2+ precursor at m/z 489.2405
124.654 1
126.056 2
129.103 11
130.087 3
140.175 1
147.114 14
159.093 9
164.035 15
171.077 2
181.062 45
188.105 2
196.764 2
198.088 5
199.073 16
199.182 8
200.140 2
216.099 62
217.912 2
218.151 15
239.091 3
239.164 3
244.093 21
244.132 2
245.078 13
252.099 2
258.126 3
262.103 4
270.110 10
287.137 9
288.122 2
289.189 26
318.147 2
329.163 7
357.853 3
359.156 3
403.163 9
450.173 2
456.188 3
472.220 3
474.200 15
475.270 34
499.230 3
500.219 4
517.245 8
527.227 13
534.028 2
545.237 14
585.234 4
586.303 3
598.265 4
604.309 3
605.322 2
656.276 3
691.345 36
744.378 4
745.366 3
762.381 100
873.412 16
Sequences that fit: {"SQASEWAAK": "99%"}
Mass error: +5.1 ppm; Cleavages seen: 7 of 8; Observed mass: 976.466 Da; Residues whose order the peaks leave open: S1-Q2
Marked peaks: y1-H2O 129.10 | y1-NH3 130.09 | y1 147.11 | imm(W) 159.09 | a2 188.11 | b2-H2O 198.09 | b2-NH3 199.07 | y2-H2O 200.14 | b2 216.10 | y2 218.15 | internal WA 258.13 | b3-NH3 270.11 | b3 287.14 | internal ASE 288.12 | y3 289.19 | internal WAA 329.16 | internal SEW 403.16 | internal ASEW 474.20 | y4 475.27 | y5-H2O 586.30 | y5 604.31 | y6 691.35 | y7-H2O 744.38 | y7 762.38 | y8-NH3 873.41

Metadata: Source organism: Homo sapiens. Fragmentation: HCD.